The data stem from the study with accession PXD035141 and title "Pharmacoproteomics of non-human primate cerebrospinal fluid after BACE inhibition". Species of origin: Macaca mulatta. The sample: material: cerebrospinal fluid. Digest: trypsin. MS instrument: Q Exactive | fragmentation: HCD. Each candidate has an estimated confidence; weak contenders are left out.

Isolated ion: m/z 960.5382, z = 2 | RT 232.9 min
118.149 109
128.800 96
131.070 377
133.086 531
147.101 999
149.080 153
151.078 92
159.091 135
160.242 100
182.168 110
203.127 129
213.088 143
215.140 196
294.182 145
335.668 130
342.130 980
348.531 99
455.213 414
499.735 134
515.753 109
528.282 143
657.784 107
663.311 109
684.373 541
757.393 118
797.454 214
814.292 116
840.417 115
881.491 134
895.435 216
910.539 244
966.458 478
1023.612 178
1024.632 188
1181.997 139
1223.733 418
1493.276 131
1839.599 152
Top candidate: ELPDEISILLLGVAYFK, probability 0.99
Modifications: none
Monoisotopic mass: 1919.0656 Da
Precursor mass error: -1.9 ppm
Matched intensity: 39%
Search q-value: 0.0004
Residues the ladder does not order: E1-D4, E5-I6, S7-I8, G12-V13, A14-Y15, F16-K17
Fragment matches: internal-PDE 342.130 | y6 684.373 | y11 1223.733 | b4 455.213 | y8 910.539 | y7 797.454 | a2 215.140 | y9 1023.612 | y2 294.182 | y4 528.282